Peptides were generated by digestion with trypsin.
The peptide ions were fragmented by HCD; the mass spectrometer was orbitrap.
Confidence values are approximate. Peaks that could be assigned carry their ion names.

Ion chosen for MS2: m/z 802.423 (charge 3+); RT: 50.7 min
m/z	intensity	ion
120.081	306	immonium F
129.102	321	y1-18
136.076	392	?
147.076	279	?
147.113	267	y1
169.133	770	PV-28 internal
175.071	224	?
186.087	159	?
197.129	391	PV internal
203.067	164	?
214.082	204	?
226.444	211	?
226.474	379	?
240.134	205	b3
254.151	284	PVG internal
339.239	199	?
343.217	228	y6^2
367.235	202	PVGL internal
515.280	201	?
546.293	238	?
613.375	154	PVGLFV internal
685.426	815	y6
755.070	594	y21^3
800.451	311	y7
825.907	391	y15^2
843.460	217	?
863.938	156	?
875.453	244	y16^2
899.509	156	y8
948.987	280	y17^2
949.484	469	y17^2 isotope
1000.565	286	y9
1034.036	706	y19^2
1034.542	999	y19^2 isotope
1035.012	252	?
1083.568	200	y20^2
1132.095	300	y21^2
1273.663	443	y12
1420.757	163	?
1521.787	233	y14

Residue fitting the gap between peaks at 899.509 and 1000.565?
The residue matching the gap of 101.056 is threonine (T), residue mass 101.048.

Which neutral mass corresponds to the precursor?
2404.247 Da, where the mass equals 3 times (m/z − 1.00728).

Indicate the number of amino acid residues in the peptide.
The peptide is 23 residues long.

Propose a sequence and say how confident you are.
- AAPVGLFVETFGSETVDPAKIEK (confidence 99%)